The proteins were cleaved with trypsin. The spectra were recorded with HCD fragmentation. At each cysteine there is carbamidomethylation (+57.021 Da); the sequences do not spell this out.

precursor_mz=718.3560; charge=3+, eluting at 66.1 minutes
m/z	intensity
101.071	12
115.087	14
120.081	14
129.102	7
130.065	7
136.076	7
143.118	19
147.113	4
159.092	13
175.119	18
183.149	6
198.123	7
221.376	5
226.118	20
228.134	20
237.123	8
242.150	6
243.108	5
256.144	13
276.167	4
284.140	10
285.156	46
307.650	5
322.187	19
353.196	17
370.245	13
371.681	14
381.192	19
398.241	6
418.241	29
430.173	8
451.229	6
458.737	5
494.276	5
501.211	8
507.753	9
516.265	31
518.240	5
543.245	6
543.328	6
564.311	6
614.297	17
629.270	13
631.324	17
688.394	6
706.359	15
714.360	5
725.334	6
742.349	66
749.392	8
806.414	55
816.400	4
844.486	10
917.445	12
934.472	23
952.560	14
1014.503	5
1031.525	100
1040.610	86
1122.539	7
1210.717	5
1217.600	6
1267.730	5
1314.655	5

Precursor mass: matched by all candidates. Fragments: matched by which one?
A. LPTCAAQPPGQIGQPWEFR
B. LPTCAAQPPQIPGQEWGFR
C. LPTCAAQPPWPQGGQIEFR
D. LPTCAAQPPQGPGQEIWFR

C, which is LPTCAAQPPWPQGGQIEFR. b and y ions with a match: 9 for A, 7 for B, 16 for C and 7 for D.

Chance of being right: 99%
Interpreted peaks: {"101.071": "immonium Q", "120.081": "immonium F", "159.092": "immonium W", "175.119": "y1", "183.149": "a2", "226.118": "y3++", "242.150": "int QI", "243.108": "int QGG", "256.144": "int PW-CO", "284.140": "int PW", "322.187": "y2", "381.192": "int PPW", "430.173": "int PTCA", "451.229": "y3", "458.737": "y8-H2O++", "501.211": "int PTCAA", "507.753": "y9-NH3++", "516.265": "y9++", "564.311": "y4", "614.297": "b6", "629.270": "int PTCAAQ", "706.359": "y12++", "714.360": "a7", "725.334": "b7-NH3", "742.349": "b7", "749.392": "y6", "806.414": "y7", "917.445": "y8-NH3", "934.472": "y8", "1014.503": "y9-NH3", "1031.525": "y9", "1122.539": "b10", "1217.600": "y10", "1314.655": "y11"}